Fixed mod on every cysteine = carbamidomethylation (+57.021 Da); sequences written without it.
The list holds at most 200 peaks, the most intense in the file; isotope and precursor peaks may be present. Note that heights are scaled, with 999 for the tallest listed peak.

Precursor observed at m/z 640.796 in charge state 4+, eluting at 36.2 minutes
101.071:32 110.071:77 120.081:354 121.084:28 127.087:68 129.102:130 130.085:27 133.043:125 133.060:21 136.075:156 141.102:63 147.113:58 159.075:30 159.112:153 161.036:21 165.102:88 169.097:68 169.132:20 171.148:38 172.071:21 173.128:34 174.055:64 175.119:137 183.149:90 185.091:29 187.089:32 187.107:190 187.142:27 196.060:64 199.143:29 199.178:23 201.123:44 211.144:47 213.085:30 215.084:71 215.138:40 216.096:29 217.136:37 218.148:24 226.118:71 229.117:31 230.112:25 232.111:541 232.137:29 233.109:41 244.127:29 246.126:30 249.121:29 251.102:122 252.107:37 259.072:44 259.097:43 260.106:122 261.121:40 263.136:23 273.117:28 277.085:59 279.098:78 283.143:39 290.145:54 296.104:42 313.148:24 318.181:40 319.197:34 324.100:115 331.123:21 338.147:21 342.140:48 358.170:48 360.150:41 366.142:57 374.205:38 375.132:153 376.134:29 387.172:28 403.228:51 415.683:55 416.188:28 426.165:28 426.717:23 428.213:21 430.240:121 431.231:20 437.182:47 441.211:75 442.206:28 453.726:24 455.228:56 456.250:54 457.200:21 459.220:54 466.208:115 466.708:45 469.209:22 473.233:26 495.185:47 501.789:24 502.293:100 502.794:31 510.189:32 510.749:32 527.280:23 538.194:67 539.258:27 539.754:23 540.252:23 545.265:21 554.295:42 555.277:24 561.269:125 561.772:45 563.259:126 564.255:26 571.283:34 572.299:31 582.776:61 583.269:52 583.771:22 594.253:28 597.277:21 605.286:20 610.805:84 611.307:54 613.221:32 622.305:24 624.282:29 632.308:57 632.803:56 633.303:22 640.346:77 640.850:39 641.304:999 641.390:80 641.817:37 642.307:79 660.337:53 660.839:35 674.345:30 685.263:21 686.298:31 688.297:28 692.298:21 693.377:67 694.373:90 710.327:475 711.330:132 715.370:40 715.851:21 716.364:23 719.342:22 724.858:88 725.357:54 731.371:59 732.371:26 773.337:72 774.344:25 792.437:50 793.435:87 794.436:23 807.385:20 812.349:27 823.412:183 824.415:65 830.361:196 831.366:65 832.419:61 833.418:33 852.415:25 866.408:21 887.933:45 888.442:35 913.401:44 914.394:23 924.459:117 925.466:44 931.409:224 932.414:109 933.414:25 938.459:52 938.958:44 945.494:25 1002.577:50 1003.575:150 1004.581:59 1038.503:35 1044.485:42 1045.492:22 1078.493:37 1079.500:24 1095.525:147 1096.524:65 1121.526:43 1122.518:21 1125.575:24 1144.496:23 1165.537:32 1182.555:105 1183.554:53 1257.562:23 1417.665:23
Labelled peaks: 147.113 -> y1 +K; 218.148 -> y2 +A; 319.197 -> y3 +T; 456.250 -> y4 +H; 571.283 -> y5 +D; 686.298 -> y6 +D; 773.337 -> y7 +S; 387.172 -> y7(2+); 830.361 -> y8 +G; 415.683 -> y8(2+); 931.409 -> y9 +T; 466.208 -> y9(2+); 1044.485 -> y10 +I; 473.233 -> y13(3+) +PYL; 887.933 -> y17(2+); 938.459 -> y18(2+) +T; 260.106 -> b2 +CV; 375.132 -> b3 +D; 538.194 -> b4 +Y; 685.263 -> b5 +F; 129.102 -> y1-H2O; 130.085 -> y1-NH3; 201.123 -> y2-NH3; 812.349 -> y8-H2O; 913.401 -> y9-H2O; 457.200 -> y9-H2O(2+); 133.043 -> a1; 232.111 -> a2; 216.096 -> TGG internal; 331.123 -> TGGD internal; 358.170 -> GGDK internal; 374.205 -> PYL internal; 426.165 -> DYF internal; 469.209 -> YFTG internal; 110.071 -> immonium H; 120.081 -> immonium F; 136.075 -> immonium Y; 121.084 -> immonium F isotope; 376.134 -> b3 isotope; 416.188 -> y8(2+) isotope; 466.708 -> y9(2+) isotope; 774.344 -> y7 isotope; 831.366 -> y8 isotope; 888.442 -> y17(2+) isotope; 932.414 -> y9 isotope; 933.414 -> y9 2nd isotope; 938.958 -> y18(2+) isotope; 1045.492 -> y10 isotope
Rank 1: CVDYFTGGDKPYLITGSDDHTAK (confidence 0.99)
Matched intensity: 29%
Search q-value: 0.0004
Observed mass: 2559.155 Da
Order not shown by the fragments: C1-V2, G7-K10, P11-L13

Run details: Sample: Arabidopsis thaliana. Anthers at flower stages 12-15 were collected; proteins were immunoprecipitated via the FLAG or GFP tag and analysed by LC-MS/MS on an LTQ instrument. Experimental condition: material: anthers; time: flower stage 12-15; genotype: QQS overexpression (35S:QQS-GFP); extract: anti-GFP immunoprecipitation. Proteolysis was carried out with trypsin. How were the spectra acquired? On LTQ, using HCD.